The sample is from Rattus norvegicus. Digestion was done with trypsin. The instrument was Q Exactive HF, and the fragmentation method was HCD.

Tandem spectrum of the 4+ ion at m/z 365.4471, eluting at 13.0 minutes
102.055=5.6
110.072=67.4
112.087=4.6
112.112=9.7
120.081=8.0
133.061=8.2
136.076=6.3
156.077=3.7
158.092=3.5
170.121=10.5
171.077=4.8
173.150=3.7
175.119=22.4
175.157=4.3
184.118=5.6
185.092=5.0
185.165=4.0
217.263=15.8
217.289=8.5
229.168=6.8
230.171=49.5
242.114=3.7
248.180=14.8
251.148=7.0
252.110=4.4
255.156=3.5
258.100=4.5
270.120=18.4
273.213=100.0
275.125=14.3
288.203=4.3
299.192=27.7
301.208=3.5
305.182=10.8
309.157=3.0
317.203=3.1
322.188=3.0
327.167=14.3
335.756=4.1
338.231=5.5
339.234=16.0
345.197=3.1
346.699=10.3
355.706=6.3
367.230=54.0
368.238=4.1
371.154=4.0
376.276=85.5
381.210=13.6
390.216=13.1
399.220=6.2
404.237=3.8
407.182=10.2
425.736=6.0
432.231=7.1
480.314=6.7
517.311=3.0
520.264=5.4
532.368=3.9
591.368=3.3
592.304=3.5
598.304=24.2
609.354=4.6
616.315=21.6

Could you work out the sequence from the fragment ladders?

Neutral precursor mass: 1457.759 Da, from m/z 365.4471 at charge 4+.

y series from the C-terminal end, starting value H2O + H+ (19.018):
y1 133.061: +114.043 = N
y2 270.120: +137.059 = H
y3 407.182: +137.062 = H
y4 520.264: +113.082 = L/I
Final y -> MH+: 938.50 = a stretch that the mass alone does not identify

b series | from N-terminus | start H+ (1.007):
b1 367.230: +366.223 = H with the terminal +229.16
b2 480.314: +113.084 = L/I
b3 609.354: +129.040 = E

The complement of y 520.264 lies 330.16 from b 609.354: a stretch that the mass alone does not identify

Combined: (tmt)-HLE{330.16}LHHN. These steps give only the mass of each gap. L is written for L/I.

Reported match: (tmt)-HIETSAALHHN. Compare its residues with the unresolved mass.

Gap 330.16 -> TSAA (330.154)
Calculated mass 1457.758 Da; observed 1457.759 Da.

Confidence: 99%
Peak identities: 102.055: immonium E, 110.072: immonium H, 133.061: y1+, 184.118: b1++, 230.171: whole tag, 252.110: y2-H2O+, 270.120: y2+, 305.182: b3++, 322.188: int(ALH), 339.234: a1+, 346.699: b4-H2O++, 355.706: b4++, 367.230: b1+, 390.216: b5-H2O++, 399.220: b5++, 407.182: y3+, 425.736: b6-H2O++, 480.314: b2+, 520.264: y4+, 609.354: b3+